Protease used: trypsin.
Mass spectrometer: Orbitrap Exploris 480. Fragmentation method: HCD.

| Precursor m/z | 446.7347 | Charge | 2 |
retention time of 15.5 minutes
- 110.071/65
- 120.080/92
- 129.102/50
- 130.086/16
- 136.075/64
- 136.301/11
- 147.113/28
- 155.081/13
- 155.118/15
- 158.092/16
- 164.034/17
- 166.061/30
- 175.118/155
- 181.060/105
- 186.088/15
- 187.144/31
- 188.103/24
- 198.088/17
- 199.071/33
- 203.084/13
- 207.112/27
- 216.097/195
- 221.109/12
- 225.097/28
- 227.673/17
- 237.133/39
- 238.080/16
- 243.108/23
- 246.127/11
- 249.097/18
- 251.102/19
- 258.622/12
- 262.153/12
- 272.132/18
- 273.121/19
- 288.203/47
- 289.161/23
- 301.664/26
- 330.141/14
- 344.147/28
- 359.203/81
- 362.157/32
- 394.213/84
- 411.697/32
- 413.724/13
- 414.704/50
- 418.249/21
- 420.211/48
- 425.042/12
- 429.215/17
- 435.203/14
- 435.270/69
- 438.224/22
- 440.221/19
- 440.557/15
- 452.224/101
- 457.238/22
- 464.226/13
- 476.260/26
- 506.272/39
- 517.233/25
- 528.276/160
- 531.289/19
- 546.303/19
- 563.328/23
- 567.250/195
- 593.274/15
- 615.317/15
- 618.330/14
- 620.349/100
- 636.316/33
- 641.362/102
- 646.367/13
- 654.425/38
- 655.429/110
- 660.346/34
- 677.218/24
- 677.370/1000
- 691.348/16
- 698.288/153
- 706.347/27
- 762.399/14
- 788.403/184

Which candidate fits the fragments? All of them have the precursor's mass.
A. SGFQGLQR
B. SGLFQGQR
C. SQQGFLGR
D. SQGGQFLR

The answer is D.

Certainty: almost certain, 99%
Fragment assignments: 175.118 y1 +R; 288.203 y2 +L; 435.270 y3 +F; 563.328 y4 +Q; 620.349 y5 +G; 677.370 y6 +G; 216.097 b2 +SQ; 273.121 b3 +G; 330.141 b4 +G; 158.092 y1-NH3; 546.303 y4-NH3; 660.346 y6-NH3; 788.403 y7-NH3; 198.088 b2-H2O; 199.071 b2-NH3; 188.103 a2; 438.224 parent-NH3++; 186.088 internal QG; 243.108 internal QGG; 120.080 F immonium